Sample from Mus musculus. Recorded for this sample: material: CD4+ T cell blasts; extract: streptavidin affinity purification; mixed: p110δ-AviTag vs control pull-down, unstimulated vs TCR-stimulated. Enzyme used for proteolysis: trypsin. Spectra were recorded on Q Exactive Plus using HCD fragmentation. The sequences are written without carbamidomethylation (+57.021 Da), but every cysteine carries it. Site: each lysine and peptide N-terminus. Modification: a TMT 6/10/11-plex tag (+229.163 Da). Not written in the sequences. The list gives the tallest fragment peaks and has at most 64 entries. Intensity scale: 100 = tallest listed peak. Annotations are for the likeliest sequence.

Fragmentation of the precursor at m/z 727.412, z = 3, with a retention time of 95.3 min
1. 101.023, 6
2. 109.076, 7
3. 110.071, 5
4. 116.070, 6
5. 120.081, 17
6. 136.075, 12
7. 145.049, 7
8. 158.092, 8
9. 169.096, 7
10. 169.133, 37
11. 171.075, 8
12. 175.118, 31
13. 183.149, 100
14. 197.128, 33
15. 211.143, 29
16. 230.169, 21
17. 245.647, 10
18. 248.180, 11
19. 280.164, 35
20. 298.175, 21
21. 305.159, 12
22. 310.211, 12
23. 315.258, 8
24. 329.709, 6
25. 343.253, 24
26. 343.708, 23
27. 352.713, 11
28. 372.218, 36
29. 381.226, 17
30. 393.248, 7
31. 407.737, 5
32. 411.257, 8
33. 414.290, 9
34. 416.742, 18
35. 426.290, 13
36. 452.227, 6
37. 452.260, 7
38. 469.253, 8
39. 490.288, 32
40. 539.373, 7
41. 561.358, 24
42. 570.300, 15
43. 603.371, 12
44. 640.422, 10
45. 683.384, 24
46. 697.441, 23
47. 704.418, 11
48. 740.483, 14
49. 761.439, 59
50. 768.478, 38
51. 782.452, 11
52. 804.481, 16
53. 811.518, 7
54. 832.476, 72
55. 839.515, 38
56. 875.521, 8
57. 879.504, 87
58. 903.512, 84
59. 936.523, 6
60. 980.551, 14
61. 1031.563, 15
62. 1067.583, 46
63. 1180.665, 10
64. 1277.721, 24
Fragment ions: y1 = 175.12, y3 = 469.25, y4 = 570.30, y5 = 683.38, y6 = 782.45, y7 = 879.50, y8 = 980.55, y9 = 1067.58, y10 = 1180.67, y11 = 1277.72, b1 = 343.25, b2 = 490.29, b3 = 603.37, b4 = 704.42, b5 = 761.44, b6 = 832.48, b7 = 903.51, y1-NH3 = 158.09, y2-NH3 = 305.16, y3-NH3 = 452.23, b2-CH4SO = 426.29, b3-CH4SO = 539.37, b4-CH4SO = 640.42, b5-CH4SO = 697.44, b6-CH4SO = 768.48, b7-CH4SO = 839.52, a1 = 315.26, a6 = 804.48, a7 = 875.52, internal AP = 169.10, internal PV-CO = 169.13, internal PI-CO = 183.15, internal PV = 197.13, internal PI = 211.14, internal PIS-H2O = 280.16, internal PIS = 298.18, internal PVL = 310.21, internal TPVL = 411.26, F immonium = 120.08, whole tag = 230.17
Candidate: LM(ox)ITGAAPISTPVLTFFR (firm, 99%)
PTMs: oxidation on M2 | Explained intensity: 79% | Cleavages seen: 16 of 17 | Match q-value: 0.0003 | Protein: Long-chain-fatty-acid--CoA ligase 5 (Acsl5, Q8JZR0) | Position in protein: 415-432 | Taxon: Mus musculus | Measured neutral mass: 2179.214 Da